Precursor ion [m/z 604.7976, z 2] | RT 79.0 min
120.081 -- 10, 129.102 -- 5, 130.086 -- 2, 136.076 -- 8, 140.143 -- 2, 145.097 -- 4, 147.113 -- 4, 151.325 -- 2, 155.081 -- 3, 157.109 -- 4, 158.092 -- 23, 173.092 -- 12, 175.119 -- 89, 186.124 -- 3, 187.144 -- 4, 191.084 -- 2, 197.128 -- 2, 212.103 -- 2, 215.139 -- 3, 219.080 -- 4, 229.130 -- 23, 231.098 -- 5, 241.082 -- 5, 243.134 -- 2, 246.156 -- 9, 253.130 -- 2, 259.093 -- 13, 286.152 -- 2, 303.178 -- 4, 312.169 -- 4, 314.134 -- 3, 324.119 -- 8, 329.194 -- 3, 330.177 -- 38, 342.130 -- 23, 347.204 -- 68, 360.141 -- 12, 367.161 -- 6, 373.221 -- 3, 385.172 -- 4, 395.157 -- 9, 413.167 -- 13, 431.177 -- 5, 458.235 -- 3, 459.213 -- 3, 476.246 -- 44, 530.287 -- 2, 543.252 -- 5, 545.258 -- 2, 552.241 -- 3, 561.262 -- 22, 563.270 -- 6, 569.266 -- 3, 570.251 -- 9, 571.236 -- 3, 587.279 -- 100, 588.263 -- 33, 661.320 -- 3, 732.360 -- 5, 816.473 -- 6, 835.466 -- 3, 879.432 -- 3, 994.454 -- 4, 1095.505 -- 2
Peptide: LTDFAMAHFR
Estimated confidence: almost certain
Next best: none
Mass error: -0.1 ppm; Matched intensity: 22%; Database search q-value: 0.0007; Measured neutral mass: 1207.581 Da
Ions assigned:
mz,ion
175.119,y(1)
158.092,y(1)-NH3
120.081,immonium F
732.360,y(6)
157.109,y(1)-H2O
994.454,y(8)
187.144,a(2)
879.432,y(7)
215.139,b(2)
661.320,y(5)
1095.505,y(9)
530.287,y(4)
197.128,b(2)-H2O

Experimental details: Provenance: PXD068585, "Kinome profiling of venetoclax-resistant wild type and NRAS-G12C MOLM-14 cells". This sample is of Homo sapiens origin. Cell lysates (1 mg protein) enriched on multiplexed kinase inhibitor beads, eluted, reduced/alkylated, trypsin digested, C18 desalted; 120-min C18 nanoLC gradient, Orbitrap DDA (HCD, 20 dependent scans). Sample conditions: strain: MOLM-14; material: cells; genotype: NRAS G12C; extract: multiplexed kinase inhibitor bead enrichment. The proteins had been digested by trypsin. Fragment spectra were generated by HCD and measured on Q Exactive HF.